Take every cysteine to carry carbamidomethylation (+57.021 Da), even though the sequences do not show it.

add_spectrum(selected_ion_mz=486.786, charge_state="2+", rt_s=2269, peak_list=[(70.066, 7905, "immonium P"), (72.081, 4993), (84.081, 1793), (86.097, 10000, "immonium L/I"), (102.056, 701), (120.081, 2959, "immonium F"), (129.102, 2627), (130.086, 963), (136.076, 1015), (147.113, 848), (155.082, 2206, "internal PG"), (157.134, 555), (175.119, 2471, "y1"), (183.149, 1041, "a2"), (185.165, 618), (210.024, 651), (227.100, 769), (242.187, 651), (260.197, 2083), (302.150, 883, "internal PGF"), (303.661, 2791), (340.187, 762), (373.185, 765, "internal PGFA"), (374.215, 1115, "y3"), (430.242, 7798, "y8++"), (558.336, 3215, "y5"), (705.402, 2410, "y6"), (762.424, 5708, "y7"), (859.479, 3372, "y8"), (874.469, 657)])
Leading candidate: IPGFALAQR [firm]
Mods: none
Molecular formula: C45H73N13O11
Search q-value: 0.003
Observed mass: 971.557 Da
Order taken from the database: A5-L6, A7-Q8

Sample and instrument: The sample was taken from Burkholderia sp. H5.7(2011). For digestion, trypsin was used. These spectra were measured on Q Exactive.